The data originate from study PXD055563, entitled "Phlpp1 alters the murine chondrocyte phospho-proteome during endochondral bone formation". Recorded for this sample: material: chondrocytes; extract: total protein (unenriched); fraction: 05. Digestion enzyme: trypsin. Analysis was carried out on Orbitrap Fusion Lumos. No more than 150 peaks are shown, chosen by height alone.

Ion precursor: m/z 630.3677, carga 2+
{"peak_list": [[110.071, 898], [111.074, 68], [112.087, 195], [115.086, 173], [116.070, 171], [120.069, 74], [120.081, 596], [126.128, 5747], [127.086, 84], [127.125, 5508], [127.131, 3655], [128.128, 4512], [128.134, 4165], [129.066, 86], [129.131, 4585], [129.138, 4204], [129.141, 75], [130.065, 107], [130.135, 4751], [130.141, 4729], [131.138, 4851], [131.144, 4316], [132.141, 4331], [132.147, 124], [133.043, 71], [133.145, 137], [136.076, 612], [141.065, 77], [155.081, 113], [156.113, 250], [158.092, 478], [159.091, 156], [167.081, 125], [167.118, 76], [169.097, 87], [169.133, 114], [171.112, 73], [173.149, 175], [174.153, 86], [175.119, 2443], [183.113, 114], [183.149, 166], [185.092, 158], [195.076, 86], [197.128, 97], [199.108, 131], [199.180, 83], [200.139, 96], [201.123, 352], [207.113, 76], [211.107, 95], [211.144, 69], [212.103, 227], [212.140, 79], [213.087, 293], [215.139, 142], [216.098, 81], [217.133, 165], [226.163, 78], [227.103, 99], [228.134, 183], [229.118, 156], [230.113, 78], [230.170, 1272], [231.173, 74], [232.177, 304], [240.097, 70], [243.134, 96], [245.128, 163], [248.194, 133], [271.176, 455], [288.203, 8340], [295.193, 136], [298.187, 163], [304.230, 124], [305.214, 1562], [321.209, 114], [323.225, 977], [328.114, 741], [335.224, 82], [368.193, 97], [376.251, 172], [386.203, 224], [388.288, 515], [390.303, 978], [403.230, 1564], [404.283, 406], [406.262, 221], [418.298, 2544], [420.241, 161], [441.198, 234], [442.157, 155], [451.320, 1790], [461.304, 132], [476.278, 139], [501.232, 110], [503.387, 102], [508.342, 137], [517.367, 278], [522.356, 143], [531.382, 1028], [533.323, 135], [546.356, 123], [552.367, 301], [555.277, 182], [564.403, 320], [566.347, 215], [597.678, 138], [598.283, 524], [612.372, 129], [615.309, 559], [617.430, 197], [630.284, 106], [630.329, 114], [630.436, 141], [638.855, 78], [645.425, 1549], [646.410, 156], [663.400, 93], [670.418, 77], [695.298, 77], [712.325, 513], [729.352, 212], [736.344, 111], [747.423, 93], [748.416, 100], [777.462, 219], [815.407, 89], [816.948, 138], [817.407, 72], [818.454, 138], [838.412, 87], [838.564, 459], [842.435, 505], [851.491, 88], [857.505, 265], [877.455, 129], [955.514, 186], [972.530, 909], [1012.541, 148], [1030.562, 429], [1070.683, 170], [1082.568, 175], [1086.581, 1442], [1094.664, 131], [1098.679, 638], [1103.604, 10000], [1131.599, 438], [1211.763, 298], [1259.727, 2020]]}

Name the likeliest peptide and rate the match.
[+304.2071]-LLNPDDLR (0.99)

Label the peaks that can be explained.
112.087 R-NH3 immonium, 126.128 tag reporter, 127.125 tag reporter, 127.131 tag reporter, 128.128 tag reporter, 128.134 tag reporter, 129.131 tag reporter, 129.138 tag reporter, 129.141 tag reporter, 130.135 tag reporter, 130.141 tag reporter, 131.138 tag reporter, 131.144 tag reporter, 132.141 tag reporter, 132.147 tag reporter, 133.145 tag reporter, 158.092 y1-NH3, 175.119 y1, 185.092 internal PD-CO, 200.139 internal LN-CO, 201.123 internal DL-CO, 212.103 internal NP, 213.087 internal PD, 228.134 internal LN, 229.118 internal DL, 271.176 y2-NH3, 288.203 y2, 305.214 cleaved tag, 328.114 internal PDD, 386.203 y3-NH3, 390.303 a1, 403.230 y3, 418.298 b1, 441.198 internal PDDL, 442.157 internal NPDD, 501.232 y4-NH3, 503.387 a2, 531.382 b2, 598.283 y5-NH3, 615.309 y5, 617.430 a3, 645.425 b3, 712.325 y6-NH3, 729.352 y6, 842.435 y7, 857.505 b5, 955.514 b6-NH3, 972.530 b6, 1259.727 p

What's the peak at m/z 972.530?
The ion b6 gives the peak at m/z 972.530; it corresponds to the first 6 residues (LLNPDD), charge 1+.

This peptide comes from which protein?
Ankyrin repeat and LEM domain-containing protein 2 (Ankle2, Q6P1H6), residues 76 to 83.

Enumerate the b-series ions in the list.
b1, b2, b3, b5 and b6.